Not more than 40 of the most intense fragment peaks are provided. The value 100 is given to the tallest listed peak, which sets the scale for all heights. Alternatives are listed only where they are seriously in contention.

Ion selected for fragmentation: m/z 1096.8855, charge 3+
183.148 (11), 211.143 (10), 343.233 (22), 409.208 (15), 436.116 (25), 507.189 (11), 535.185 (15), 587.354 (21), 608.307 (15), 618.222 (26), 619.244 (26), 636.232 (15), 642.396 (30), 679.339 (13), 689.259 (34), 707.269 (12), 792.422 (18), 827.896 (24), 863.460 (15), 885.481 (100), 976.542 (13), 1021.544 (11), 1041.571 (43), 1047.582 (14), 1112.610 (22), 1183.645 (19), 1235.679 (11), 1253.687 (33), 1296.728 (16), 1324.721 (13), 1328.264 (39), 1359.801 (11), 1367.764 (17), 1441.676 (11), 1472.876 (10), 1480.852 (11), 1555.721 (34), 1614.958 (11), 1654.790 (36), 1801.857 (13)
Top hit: C[+39.9949]EYVTALQGLHSVNVFYAGTPIPNSPFPVK - low, 40%; else something unlisted - low, 60%
Fragment ions: {"885.481": "y8+", "1654.790": "b15+", "1555.721": "b14+", "689.259": "b6-H2O+", "1253.687": "y12+", "618.222": "b5-H2O+", "436.116": "b3+", "827.896": "b15++", "343.233": "y3+", "587.354": "y5+", "636.232": "b5+", "535.185": "b4+", "1801.857": "b16+", "1324.721": "y13+", "707.269": "b6+", "1235.679": "y12-H2O+", "183.148": "int. PI-CO", "1441.676": "b13+", "507.189": "a4+", "211.143": "int. PI"}

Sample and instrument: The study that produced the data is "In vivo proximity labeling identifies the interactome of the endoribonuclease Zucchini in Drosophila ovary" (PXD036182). Sample origin: Drosophila melanogaster. Experimental condition: material: ovary; genotype: transgenic Zucchini-TurboID; treatment: bait: Zucchini-TurboID; extract: streptavidin-enriched biotinylated peptides. Enzyme used for proteolysis: trypsin. Fragment spectra were generated by HCD and measured on Orbitrap Eclipse.